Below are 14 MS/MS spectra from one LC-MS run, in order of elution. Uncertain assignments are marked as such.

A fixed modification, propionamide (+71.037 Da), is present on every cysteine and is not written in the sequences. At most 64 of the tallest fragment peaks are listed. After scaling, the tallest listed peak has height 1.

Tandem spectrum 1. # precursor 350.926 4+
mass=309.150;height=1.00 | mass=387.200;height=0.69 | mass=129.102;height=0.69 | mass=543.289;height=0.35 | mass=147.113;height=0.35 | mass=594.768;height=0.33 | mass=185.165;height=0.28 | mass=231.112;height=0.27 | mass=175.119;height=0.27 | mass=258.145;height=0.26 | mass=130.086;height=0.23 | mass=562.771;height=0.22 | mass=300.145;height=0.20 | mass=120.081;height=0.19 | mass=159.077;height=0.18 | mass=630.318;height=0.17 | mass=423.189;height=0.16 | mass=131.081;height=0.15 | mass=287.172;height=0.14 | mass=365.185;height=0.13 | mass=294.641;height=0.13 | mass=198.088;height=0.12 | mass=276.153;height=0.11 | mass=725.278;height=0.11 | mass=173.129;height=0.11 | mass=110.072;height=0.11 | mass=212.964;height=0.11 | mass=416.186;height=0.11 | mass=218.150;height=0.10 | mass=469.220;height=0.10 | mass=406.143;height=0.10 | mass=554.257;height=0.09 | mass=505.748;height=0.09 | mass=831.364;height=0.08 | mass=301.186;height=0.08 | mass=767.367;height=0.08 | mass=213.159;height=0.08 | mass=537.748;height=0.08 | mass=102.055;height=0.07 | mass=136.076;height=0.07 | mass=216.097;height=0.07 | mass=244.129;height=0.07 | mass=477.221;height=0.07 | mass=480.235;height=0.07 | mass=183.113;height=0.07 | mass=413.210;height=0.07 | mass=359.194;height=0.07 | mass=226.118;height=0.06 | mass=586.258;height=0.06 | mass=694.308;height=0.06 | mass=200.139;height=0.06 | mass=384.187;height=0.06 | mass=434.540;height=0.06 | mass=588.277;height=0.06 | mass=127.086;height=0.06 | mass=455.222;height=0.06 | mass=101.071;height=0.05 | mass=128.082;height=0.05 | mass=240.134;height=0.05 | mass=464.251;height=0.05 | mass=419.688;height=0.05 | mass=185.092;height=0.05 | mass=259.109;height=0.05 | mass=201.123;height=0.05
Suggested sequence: VINDKHDDVM[Oxidation]AK - near certain, 99%
Mods: oxidation on M10
Monoisotopic mass: 1399.6766 Da
Bond coverage: 10 of 11
Source protein: 26S proteasome non-ATPase regulatory subunit 1 (PSMD1, A0AAA9TQK0)
Peaks accounted for:
110.072,immonium H
129.102,y1-H2O
130.086,y1-NH3
147.113,y1
185.165,a2
200.139,y2-H2O
201.123,y2-NH3
213.159,b2
218.150,y2
301.186,y3-CH4SO
365.185,y3
384.187,y7-CH4SO²⁺
416.186,y7²⁺
434.540,y11³⁺
464.251,y4
469.220,b8²⁺
480.235,y8²⁺
505.748,y9-CH4SO²⁺
537.748,y9²⁺
562.771,y10-CH4SO²⁺
586.258,y10-NH3²⁺
594.768,y10²⁺
694.308,y6
767.367,y7-CH4SO
831.364,y7

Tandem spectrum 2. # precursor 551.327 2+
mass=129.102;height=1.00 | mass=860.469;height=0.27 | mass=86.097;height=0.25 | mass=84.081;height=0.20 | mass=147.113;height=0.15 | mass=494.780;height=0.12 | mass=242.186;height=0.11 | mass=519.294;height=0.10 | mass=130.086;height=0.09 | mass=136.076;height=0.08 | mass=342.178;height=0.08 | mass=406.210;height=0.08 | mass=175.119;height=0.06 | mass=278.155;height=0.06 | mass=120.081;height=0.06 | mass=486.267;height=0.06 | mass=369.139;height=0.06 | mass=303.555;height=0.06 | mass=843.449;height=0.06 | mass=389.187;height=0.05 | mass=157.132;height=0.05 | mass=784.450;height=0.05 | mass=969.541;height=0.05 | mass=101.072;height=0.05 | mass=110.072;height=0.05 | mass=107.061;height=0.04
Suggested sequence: LKNQVIQMK - near certain, 99%
Mods: none
Monoisotopic mass: 1100.6376 Da
Bond coverage: 6 of 8
Source protein: C-1-tetrahydrofolate synthase, cytoplasmic (MTHFD1, A4FUD0)
Peaks accounted for:
84.081,immonium K-NH3
86.097,immonium L/I
101.072,immonium Q
129.102,y1-H2O
130.086,y1-NH3
147.113,y1
242.186,b2
278.155,y2
342.178,NQV internal
389.187,y3-NH3
406.210,y3
486.267,y8-NH3²⁺
494.780,y8²⁺
519.294,y4
843.449,y7-NH3
860.469,y7

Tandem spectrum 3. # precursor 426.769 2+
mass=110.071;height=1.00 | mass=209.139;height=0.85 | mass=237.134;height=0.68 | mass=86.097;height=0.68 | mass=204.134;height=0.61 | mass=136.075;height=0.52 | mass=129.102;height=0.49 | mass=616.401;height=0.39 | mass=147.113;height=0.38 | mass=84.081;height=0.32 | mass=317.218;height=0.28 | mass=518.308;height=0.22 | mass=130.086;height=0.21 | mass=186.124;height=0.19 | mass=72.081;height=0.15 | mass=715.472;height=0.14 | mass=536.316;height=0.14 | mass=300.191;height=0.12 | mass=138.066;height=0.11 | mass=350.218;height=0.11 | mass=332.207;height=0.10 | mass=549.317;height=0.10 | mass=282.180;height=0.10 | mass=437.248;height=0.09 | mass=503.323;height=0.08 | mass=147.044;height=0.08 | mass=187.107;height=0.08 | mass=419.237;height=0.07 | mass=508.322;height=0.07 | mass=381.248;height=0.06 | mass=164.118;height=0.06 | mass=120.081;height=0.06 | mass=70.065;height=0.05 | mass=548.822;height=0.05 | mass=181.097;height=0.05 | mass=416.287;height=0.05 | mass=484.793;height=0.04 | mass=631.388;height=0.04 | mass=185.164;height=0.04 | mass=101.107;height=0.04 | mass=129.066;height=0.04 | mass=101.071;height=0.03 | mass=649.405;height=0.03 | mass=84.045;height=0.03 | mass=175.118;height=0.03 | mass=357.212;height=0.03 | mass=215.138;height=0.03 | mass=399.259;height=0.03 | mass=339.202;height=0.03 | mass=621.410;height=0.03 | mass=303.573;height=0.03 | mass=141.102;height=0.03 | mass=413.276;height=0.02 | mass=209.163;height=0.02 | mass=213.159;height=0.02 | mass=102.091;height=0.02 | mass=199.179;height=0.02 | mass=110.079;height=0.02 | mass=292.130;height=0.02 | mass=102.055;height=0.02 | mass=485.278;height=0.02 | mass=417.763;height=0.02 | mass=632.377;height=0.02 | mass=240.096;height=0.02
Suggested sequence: HVLSVLGK - near certain, 99%
Mods: none
Monoisotopic mass: 851.5229 Da
Bond coverage: 7 of 7
Source protein: Glutathione synthetase (GSS, Q5EAC2)
Peaks accounted for:
72.081,immonium V
84.081,immonium K-NH3
86.097,immonium L/I
101.107,immonium K
110.071,immonium H
129.102,y1-H2O
130.086,y1-NH3
147.113,y1
185.164,VL-CO internal
186.124,y2-H2O
187.107,y2-NH3
204.134,y2
209.139,a2
213.159,VL internal
237.134,b2
300.191,y3-NH3
317.218,y3
332.207,b3-H2O
350.218,b3
357.212,SVLG internal
399.259,y4-NH3
413.276,LSVL internal
416.287,y4
417.763,p-H2O²⁺
419.237,b4-H2O
437.248,b4
503.323,y5
508.322,a5
518.308,b5-H2O
536.316,b5
616.401,y6
621.410,a6
631.388,b6-H2O
649.405,b6
715.472,y7

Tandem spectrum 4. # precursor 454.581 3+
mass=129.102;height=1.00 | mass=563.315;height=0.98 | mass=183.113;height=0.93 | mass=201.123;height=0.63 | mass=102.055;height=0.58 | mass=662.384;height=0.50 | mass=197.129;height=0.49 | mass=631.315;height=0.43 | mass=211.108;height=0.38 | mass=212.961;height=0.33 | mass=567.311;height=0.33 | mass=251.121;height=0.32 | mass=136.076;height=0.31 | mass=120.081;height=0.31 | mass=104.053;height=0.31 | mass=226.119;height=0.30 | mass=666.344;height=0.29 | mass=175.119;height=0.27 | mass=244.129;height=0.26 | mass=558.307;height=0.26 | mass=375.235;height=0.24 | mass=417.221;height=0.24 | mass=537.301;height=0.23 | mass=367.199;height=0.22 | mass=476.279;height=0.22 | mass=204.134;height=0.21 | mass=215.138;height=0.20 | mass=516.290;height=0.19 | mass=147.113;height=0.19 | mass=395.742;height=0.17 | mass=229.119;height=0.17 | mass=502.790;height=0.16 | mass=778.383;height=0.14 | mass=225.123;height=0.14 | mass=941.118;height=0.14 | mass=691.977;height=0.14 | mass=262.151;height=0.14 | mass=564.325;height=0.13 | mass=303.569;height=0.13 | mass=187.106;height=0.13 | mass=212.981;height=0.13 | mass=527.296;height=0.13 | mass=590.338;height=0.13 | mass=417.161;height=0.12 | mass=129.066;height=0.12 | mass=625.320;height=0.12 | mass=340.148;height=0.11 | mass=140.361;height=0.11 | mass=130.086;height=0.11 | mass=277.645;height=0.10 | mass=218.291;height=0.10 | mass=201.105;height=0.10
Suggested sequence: EVEVDKVSTLSR - near certain, 99%
Mods: none
Monoisotopic mass: 1360.7198 Da
Bond coverage: 9 of 11
Source protein: Guanine nucleotide-binding protein subunit alpha-14 (GNA14, P38408)
Peaks accounted for:
102.055,a1
175.119,y1
201.123,a2
211.108,b2-H2O
229.119,b2
262.151,y2
340.148,b3-H2O
375.235,y3
395.742,y7²⁺
476.279,y4
502.790,y9²⁺
558.307,y10-H2O²⁺
563.315,y5
567.311,y10²⁺
662.384,y6

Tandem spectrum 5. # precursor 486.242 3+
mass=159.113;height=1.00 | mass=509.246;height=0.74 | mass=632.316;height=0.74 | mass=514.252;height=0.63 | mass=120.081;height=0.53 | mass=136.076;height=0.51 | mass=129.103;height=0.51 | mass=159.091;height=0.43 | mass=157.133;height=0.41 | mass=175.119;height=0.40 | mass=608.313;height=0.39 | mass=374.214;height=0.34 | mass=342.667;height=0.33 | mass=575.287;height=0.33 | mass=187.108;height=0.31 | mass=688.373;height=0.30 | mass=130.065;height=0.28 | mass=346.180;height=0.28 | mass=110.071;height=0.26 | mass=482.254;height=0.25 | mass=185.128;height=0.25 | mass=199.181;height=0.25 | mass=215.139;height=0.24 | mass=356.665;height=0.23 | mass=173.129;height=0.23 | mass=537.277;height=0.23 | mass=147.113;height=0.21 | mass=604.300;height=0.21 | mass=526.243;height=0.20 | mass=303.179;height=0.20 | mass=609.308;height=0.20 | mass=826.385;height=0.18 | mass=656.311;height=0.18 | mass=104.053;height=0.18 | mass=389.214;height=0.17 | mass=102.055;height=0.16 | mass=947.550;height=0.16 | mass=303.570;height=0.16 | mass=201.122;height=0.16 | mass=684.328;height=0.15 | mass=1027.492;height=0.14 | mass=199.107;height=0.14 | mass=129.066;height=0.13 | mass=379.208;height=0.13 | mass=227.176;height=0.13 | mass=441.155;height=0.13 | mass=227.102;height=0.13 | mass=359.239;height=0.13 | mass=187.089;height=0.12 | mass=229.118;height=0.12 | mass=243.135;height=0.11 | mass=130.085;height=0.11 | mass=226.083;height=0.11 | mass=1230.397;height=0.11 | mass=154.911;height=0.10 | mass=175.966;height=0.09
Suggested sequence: LHQM[Oxidation]WLGWNQK - near certain, 99%
Mods: oxidation on M4
Monoisotopic mass: 1455.7081 Da
Bond coverage: 7 of 10
Source protein: Perilipin (PLIN3, Q3SX32)
Peaks accounted for:
104.053,immonium M
110.071,immonium H
129.103,y1-H2O
130.085,y1-NH3
147.113,y1
159.091,immonium W
356.665,b5²⁺
379.208,b3
389.214,y3
526.243,b4
575.287,y4
632.316,y5

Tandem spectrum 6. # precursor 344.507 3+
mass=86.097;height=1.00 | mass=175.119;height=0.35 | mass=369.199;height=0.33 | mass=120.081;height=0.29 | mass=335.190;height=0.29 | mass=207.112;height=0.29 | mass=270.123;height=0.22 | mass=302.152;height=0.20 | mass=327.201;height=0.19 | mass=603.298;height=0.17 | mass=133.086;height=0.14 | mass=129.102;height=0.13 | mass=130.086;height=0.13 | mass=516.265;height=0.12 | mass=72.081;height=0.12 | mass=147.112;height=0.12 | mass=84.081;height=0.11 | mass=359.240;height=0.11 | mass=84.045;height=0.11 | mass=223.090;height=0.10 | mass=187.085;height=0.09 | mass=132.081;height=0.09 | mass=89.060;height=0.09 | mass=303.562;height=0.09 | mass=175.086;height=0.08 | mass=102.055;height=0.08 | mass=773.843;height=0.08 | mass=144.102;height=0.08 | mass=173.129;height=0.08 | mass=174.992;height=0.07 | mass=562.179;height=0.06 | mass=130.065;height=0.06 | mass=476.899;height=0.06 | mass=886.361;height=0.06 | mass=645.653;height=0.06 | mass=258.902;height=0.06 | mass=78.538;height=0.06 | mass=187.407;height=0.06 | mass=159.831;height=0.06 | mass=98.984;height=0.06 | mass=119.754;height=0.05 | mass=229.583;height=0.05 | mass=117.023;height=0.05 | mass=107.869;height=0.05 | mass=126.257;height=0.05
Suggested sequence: EWLSFGHR - toss-up, 45% / EWISFGHR - toss-up, 45%
The sequence fits with Ile and with Leu.
Peaks accounted for under the best match:
84.045,immonium E-H2O
86.097,immonium L/I
102.055,a1
120.081,immonium F
175.119,y1
302.152,y5²⁺
369.199,y3
516.265,y4
603.298,y5

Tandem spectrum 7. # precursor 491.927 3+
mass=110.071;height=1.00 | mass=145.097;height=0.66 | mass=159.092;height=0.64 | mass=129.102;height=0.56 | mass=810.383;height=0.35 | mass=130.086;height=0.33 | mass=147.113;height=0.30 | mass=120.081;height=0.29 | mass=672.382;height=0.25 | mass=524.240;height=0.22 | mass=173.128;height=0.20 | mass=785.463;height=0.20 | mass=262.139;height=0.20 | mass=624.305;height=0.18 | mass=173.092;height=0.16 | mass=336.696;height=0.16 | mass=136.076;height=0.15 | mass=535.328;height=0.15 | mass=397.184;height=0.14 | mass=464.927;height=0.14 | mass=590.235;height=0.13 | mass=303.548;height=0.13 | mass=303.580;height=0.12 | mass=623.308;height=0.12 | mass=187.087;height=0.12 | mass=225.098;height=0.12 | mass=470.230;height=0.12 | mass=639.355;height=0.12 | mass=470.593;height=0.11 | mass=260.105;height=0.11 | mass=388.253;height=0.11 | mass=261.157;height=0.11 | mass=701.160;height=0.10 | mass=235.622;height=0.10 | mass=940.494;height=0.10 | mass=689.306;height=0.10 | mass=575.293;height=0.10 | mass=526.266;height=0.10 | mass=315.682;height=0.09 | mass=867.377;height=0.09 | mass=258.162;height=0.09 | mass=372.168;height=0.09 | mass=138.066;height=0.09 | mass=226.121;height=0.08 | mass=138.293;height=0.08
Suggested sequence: HSFM[Oxidation]AVIHFAGLK - near certain, 99%
Mods: oxidation on M4
Monoisotopic mass: 1472.7598 Da
Bond coverage: 9 of 12
Source protein: UDP-glucose 4-epimerase (GALE, Q3T105)
Peaks accounted for:
110.071,immonium H
120.081,immonium F
129.102,y1-H2O
130.086,y1-NH3
147.113,y1
225.098,b2
260.105,b4²⁺
336.696,y6²⁺
372.168,b3
388.253,y4
470.230,b8²⁺
470.593,p-CH4SO³⁺
535.328,y5
590.235,b5
672.382,y6
689.306,b6
785.463,y7

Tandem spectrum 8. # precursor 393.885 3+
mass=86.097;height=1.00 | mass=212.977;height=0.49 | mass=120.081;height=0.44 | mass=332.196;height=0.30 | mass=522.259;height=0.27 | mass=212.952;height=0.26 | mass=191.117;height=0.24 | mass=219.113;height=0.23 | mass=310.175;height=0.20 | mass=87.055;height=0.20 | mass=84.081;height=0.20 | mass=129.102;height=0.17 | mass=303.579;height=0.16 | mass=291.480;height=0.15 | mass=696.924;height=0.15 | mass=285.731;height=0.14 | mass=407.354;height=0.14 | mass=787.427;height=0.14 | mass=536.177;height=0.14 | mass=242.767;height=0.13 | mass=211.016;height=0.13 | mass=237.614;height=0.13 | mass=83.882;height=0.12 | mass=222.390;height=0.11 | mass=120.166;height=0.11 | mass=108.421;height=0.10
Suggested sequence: AFIVLNPDYK - very likely, 90%
Mods: none
Monoisotopic mass: 1178.6336 Da
Bond coverage: 4 of 9
Source protein: medium-chain acyl-CoA ligase (ACSM3, F1MES1)
Peaks accounted for:
84.081,immonium K-NH3
86.097,immonium L/I
87.055,immonium N
120.081,immonium F
129.102,y1-H2O
191.117,a2
219.113,b2
310.175,y2
332.196,b3
522.259,y4

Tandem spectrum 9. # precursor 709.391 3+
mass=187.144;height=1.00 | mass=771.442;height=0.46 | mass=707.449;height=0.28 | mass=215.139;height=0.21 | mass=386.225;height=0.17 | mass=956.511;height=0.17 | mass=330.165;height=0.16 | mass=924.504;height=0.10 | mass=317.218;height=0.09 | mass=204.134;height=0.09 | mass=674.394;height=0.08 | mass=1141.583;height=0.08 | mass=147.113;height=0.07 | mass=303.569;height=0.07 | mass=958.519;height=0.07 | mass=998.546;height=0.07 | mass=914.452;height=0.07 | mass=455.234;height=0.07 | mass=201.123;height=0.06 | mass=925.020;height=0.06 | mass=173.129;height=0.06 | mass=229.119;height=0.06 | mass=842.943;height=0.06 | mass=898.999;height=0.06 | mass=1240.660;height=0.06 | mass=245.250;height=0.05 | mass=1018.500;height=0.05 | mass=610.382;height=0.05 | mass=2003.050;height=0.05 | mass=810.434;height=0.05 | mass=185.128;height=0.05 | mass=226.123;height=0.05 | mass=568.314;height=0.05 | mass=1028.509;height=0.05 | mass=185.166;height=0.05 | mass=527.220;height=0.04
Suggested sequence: TIDLSNNKIENLPPM[Oxidation]IIGK - very likely, 90%
Mods: oxidation on M15
Monoisotopic mass: 2125.1453 Da
Bond coverage: 7 of 18
Peaks accounted for:
147.113,y1
173.129,LS-CO internal
187.144,a2
201.123,LS internal
204.134,y2
215.139,b2
229.119,ID internal
317.218,y3
330.165,b3
386.225,y7²⁺
455.234,LPPM[Oxidation] internal
568.314,PPM[Oxidation]II internal
674.394,y6
707.449,y7-CH4SO
771.442,y7
898.999,y16²⁺
956.511,y17²⁺

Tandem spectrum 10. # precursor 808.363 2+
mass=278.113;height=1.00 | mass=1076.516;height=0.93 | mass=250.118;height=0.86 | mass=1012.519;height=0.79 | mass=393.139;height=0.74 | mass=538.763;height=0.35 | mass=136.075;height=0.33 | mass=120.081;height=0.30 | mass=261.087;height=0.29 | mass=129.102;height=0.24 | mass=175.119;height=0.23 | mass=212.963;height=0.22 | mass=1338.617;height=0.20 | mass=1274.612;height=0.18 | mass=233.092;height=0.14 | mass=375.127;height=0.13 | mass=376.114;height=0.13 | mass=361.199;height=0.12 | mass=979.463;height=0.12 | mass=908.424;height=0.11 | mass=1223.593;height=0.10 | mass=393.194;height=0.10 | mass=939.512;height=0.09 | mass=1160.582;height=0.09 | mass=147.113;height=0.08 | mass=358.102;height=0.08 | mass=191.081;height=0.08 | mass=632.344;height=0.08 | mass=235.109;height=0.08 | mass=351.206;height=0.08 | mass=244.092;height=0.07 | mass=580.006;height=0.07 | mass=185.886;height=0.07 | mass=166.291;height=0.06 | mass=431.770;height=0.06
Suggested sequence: NYDFPAEM[Oxidation]TGLWR - near certain, 99%
Mods: oxidation on M8
Monoisotopic mass: 1614.7137 Da
Bond coverage: 8 of 12
Source protein: Chloride intracellular channel protein 5 (CLIC5, P35526)
Peaks accounted for:
120.081,immonium F
136.075,immonium Y
175.119,y1
250.118,a2
261.087,b2-NH3
278.113,b2
361.199,y2
375.127,b3-H2O
376.114,b3-NH3
393.139,b3
538.763,y9²⁺
632.344,y5
908.424,y7
979.463,y8
1012.519,y9-CH4SO
1076.516,y9
1223.593,y10
1274.612,y11-CH4SO
1338.617,y11

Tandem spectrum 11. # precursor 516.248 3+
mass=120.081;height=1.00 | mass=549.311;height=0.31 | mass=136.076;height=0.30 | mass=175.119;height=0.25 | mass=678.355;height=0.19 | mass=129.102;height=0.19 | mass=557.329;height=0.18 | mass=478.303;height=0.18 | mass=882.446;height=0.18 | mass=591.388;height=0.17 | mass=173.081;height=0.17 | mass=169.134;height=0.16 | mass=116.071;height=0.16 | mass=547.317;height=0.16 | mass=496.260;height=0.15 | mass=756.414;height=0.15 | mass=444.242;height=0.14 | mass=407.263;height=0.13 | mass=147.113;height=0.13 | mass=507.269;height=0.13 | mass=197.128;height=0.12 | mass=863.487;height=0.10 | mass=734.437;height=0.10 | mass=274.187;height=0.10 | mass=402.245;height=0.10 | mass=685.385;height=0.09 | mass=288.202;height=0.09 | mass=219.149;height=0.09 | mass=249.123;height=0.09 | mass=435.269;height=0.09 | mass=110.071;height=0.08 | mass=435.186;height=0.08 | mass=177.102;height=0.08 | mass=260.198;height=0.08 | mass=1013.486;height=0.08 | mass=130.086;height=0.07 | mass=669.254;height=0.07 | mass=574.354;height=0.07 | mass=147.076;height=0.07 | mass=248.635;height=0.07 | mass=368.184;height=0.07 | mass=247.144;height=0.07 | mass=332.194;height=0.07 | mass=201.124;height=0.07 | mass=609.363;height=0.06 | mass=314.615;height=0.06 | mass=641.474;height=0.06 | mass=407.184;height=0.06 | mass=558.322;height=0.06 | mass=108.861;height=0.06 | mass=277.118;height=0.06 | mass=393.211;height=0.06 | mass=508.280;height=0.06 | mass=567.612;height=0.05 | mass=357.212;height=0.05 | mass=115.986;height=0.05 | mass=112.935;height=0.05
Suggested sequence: SSYPVMGFEFQVR - near certain, 99%
Mods: none
Monoisotopic mass: 1545.7286 Da
Bond coverage: 8 of 12
Source protein: WD repeat and FYVE domain-containing protein 1 (WDFY1, Q2KIY3)
Peaks accounted for:
120.081,immonium F
136.076,immonium Y
147.076,a2
175.119,y1
274.187,y2
402.245,y3
435.186,b4
549.311,y4
678.355,y5
882.446,y7
1013.486,y8

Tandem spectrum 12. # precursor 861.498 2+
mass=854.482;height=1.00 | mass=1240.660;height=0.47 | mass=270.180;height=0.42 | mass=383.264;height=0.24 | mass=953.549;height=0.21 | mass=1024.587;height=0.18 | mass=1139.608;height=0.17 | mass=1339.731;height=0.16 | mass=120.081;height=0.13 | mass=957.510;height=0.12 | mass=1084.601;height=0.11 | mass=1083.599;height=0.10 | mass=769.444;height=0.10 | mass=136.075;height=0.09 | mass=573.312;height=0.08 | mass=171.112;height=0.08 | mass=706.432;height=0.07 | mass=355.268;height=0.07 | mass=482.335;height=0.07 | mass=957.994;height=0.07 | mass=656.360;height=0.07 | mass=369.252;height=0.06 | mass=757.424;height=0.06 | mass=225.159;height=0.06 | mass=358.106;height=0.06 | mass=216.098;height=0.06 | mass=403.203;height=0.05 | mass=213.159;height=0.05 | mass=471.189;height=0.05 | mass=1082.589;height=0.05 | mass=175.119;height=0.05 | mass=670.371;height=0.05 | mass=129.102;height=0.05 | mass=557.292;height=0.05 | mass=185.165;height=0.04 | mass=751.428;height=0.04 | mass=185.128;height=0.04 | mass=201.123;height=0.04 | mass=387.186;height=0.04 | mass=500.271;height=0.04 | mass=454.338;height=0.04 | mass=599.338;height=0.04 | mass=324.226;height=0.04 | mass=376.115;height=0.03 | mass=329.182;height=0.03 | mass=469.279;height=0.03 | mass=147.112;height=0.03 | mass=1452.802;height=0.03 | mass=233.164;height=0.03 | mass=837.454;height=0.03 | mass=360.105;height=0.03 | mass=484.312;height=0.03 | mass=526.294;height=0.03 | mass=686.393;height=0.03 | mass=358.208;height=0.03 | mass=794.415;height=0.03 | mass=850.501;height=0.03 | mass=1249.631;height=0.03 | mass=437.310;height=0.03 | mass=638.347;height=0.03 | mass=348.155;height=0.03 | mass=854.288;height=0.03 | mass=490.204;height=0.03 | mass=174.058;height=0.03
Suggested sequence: GLVLVTDAVPALGLGNGR - near certain, 99%
Mods: none
Monoisotopic mass: 1720.9836 Da
Bond coverage: 13 of 17
Source protein: N-acetylglucosamine-6-phosphate deacetylase (AMDHD2, A7MBC0)
Peaks accounted for:
171.112,b2
175.119,y1
185.128,AL internal
185.165,LV-CO internal
201.123,VT internal
213.159,LV internal
270.180,b3
355.268,a4
383.264,b4
387.186,VTDA internal
403.203,y4
454.338,a5
482.335,b5
573.312,y6
670.371,y14²⁺
686.393,y7
751.428,b8-H2O
757.424,y8
769.444,b8
837.454,y9-NH3
850.501,b9-H2O
854.482,y9
953.549,y10
1024.587,y11
1139.608,y12
1240.660,y13
1339.731,y14
1452.802,y15

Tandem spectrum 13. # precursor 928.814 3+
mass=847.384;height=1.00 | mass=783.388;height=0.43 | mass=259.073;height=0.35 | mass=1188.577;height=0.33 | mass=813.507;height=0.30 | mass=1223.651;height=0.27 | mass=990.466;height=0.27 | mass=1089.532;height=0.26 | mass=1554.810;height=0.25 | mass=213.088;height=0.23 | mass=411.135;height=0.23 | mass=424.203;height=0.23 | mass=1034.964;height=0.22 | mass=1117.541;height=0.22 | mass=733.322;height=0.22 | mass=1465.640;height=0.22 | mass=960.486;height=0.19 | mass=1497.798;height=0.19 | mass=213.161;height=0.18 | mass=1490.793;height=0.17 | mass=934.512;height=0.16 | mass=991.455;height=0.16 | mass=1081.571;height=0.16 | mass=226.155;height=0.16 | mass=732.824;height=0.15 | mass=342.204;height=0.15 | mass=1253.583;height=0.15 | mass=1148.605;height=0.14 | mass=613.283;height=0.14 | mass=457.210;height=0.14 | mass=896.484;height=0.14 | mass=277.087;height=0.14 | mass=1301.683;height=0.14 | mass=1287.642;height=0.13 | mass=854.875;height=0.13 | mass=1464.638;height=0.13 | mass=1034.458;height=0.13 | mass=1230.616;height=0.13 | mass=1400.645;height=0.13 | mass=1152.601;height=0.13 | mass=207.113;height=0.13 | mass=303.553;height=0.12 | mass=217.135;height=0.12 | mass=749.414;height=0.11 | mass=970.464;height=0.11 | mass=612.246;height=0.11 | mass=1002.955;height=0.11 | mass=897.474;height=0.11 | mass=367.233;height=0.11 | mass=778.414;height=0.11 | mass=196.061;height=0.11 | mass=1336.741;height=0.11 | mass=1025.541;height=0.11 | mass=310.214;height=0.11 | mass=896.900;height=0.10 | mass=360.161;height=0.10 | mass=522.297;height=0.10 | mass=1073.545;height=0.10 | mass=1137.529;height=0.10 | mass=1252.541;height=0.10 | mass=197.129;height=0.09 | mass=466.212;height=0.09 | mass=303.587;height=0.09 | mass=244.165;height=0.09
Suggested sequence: LVEM[Oxidation]GPAGAQFLGPVIVEIPHFGSM[Oxidation]R - near certain, 99%
Mods: oxidation on M4 and oxidation on M25
Monoisotopic mass: 2783.4139 Da
Bond coverage: 14 of 25
Source protein: Ankyrin 3 (ANK3, A0AAA9RXF1)
Peaks accounted for:
213.161,b2
310.214,PVI internal
342.204,b3
367.233,LGPV internal
424.203,y7²⁺
466.212,y4
613.283,y5
733.322,y6-NH3
749.414,y13²⁺
778.414,b9-CH4SO
847.384,y7
896.484,y8-CH4SO
960.486,y8
970.464,b10
1089.532,y9
1117.541,b11
1148.605,y22²⁺
1188.577,y10
1223.651,b24-NH3²⁺
1230.616,b12
1287.642,b13
1301.683,y11
1336.741,y12-CH4SO
1497.798,y13
1554.810,y14

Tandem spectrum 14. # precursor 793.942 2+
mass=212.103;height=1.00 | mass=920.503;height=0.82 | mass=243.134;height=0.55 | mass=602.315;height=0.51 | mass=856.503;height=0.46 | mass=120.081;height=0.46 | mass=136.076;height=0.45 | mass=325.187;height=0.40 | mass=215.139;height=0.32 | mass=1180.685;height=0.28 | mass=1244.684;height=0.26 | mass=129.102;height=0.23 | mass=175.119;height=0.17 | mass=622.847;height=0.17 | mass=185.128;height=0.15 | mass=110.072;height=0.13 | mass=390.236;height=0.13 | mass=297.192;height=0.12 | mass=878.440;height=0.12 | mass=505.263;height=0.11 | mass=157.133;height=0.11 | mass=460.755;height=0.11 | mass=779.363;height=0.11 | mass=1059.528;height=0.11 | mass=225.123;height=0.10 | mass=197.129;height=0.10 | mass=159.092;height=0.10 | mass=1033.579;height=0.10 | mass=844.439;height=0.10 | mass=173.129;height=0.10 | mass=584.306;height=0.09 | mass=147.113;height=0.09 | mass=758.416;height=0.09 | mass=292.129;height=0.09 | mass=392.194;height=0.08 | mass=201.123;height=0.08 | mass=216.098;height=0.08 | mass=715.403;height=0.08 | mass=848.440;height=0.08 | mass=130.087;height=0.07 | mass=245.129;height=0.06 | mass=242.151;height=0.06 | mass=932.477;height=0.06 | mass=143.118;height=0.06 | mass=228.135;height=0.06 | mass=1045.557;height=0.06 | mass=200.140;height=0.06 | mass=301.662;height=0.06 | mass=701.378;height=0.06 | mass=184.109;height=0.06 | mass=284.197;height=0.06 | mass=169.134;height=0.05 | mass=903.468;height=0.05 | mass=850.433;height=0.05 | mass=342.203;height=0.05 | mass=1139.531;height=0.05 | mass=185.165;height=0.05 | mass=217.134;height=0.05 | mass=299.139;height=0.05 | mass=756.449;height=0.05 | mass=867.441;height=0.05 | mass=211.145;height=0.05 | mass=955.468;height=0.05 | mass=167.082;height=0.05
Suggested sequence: LAVVDQLFGMQPIR - likely, 70% / ELVPNIPFQM[Oxidation]LLR picked at isotope +1 - long shot, 10%
The fragments do not clearly separate these candidates.
Peaks accounted for under the best match:
120.081,immonium F
157.133,a2
175.119,y1
185.128,b2
284.197,b3
701.378,y6
848.440,y7

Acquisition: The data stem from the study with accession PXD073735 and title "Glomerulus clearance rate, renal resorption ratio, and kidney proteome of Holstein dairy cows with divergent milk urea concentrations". The specimen is from Bos taurus. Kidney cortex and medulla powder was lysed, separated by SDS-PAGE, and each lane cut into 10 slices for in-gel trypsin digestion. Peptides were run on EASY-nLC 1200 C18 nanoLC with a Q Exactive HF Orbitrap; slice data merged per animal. Experimental condition: strain: German Holstein; material: kidney cortex and medulla; medium: total mixed ration, 15% crude protein. Proteins were cut into peptides with trypsin. Analysis was carried out on Q Exactive HF.